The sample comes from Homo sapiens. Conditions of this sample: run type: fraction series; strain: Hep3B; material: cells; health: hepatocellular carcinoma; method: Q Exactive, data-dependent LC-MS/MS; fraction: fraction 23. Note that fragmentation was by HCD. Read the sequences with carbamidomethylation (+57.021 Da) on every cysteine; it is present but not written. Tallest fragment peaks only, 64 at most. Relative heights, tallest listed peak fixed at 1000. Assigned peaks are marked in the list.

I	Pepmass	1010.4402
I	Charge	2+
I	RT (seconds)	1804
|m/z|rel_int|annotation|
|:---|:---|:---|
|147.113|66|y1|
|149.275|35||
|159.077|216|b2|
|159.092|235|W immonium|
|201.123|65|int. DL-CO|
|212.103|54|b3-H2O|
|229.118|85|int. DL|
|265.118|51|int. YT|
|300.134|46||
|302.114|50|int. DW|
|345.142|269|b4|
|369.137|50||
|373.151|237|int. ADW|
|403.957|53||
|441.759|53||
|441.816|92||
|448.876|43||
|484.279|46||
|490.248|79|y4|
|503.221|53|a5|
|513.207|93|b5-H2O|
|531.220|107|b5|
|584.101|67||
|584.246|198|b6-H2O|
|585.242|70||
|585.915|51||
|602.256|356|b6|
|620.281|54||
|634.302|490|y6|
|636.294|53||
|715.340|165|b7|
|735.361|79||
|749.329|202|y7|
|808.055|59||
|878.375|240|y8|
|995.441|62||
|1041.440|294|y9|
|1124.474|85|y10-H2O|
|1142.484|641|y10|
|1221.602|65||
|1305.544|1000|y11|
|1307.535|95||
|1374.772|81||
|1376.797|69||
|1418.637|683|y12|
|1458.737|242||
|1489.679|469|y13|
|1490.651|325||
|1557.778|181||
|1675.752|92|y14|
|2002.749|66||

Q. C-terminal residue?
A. Lysine, i.e. K.

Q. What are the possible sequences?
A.
* SAADWALYTYEDGSDDLK, almost certain, 99%

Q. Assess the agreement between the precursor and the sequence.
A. Using the theoretical m/z of 1010.4445, one obtains an error of -4.3 ppm.

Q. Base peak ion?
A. At m/z 1305.544 the ion is y11, which denotes the last 11 residues (YTYEDGSDDLK), charge 1+.

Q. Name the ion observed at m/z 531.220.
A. The annotation at m/z 531.220 is b5, which stands for the first 5 residues (SAADW), charge 1+.

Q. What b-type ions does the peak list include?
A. b2, b4, b5, b6 and b7.